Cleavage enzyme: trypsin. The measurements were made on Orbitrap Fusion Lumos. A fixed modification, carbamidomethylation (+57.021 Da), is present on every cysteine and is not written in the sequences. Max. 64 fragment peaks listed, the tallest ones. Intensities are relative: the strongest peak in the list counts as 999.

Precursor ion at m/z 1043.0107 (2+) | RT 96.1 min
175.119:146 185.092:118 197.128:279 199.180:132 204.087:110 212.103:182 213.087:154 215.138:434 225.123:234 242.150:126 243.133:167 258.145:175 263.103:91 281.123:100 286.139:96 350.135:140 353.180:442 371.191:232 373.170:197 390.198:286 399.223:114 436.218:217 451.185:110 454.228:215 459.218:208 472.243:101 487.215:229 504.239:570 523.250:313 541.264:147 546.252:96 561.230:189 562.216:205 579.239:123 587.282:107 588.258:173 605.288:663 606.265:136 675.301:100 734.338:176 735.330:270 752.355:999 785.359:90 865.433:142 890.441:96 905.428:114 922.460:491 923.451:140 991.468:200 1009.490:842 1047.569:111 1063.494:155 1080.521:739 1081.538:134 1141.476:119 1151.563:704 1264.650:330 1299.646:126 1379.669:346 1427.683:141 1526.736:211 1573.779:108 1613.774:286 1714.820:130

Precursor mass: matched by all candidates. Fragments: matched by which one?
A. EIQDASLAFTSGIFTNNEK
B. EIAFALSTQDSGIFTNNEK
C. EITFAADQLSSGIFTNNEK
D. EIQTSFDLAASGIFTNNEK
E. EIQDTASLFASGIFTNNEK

D, i.e. EIQTSFDLAASGIFTNNEK. For the b and y ions, the match counts are 10 for A, 8 for B, 8 for C, 17 for D and 11 for E.

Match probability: 99%
What each peak is:
mz,ion
215.138,a2
225.123,b2-H2O
242.150,int. IQ
243.133,b2
258.145,y2-H2O
263.103,int. FD
350.135,int. SFD
353.180,b3-H2O
371.191,b3
373.170,y3-NH3
390.198,y3
454.228,b4-H2O
472.243,b4
487.215,y4-NH3
504.239,y4
541.264,b5-H2O
587.282,y5-H2O
588.258,y5-NH3
605.288,y5
734.338,y6-H2O
735.330,y6-NH3
752.355,y6
865.433,y7
905.428,y8-NH3
922.460,y8
1009.490,y9
1063.494,y10-NH3
1080.521,y10
1151.563,y11
1264.650,y12
1379.669,y13
1526.736,y14
1613.774,y15
1714.820,y16